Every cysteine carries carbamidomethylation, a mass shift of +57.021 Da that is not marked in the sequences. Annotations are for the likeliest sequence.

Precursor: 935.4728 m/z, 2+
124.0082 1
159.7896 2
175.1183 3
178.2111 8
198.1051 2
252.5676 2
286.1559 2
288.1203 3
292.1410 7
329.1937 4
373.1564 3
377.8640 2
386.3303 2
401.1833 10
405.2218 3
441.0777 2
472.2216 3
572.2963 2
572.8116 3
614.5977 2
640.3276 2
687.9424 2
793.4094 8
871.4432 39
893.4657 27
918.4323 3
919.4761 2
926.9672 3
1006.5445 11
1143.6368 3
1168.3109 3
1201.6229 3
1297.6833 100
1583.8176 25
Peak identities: 175.1183 (y(1)) | 329.1937 (y(3)) | 893.4657 (y(9)) | 1006.5445 (y(10)) | 1297.6833 (y(13)) | 286.1559 (b(2)) | 401.1833 (b(3)) | 472.2216 (b(4)) | 926.9672 (parent-NH3^2+) | 288.1203 (int. DAT) | 292.1410 (int. PGH)
Shortlist:
* VWDATPGHITPGHATPGR	very high, 99%
Formula: C83H124N26O24; Theoretical neutral mass: 1868.9282 Da; Precursor error: +1.5 ppm; Bond coverage: 8 of 17; Measured neutral mass: 1868.931 Da

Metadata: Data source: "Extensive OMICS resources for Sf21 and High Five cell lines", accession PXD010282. Species listed for the study: Spodoptera frugiperda and Trichoplusia ni. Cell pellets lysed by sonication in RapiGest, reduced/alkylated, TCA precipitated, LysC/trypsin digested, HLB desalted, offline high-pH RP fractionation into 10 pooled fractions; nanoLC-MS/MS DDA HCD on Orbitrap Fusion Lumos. Experimental condition: strain: High Five; material: cells; extract: tryptic peptides, high pH reversed-phase prefractionated; method: MaxQuant Andromeda peak list, HCD FTMS. Enzymatic digestion was performed using trypsin. The software merged each recognised isotope cluster into one peak at charge 1.